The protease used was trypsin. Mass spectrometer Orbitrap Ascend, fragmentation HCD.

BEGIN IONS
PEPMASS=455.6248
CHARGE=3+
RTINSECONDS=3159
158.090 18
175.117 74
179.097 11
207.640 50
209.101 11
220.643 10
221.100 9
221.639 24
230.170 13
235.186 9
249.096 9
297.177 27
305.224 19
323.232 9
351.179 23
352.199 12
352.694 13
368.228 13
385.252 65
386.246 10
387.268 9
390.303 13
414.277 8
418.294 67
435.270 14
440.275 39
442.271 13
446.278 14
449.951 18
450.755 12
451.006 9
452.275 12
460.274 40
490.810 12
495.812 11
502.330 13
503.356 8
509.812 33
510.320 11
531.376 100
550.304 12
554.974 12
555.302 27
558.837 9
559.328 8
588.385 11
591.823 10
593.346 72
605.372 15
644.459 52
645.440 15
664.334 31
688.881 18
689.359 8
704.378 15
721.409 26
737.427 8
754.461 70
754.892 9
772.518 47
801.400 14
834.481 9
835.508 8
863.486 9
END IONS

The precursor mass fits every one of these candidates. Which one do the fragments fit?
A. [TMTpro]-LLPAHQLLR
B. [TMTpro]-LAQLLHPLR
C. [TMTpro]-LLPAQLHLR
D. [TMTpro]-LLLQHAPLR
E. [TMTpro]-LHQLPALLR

Candidate D, [TMTpro]-LLLQHAPLR. Counting the matched b and y ions gives 4 for A, 4 for B, 4 for C, 11 for D and 2 for E.

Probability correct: 99%
Labelled peaks:
* 531.38 = b_2
* 175.12 = y_1
* 593.35 = y_5
* 418.29 = b_1
* 385.25 = y_3
* 644.46 = b_3
* 772.52 = b_4
* 297.18 = y_5^2
* 721.41 = y_6
* 158.09 = y_1-NH3
* 449.95 = parent-NH3^3
* 704.38 = y_6-NH3
* 368.23 = y_3-NH3
* 352.69 = y_6-NH3^2
* 390.30 = a_1
* 490.81 = b_6^2
* 209.10 = int(HA)
* 834.48 = y_7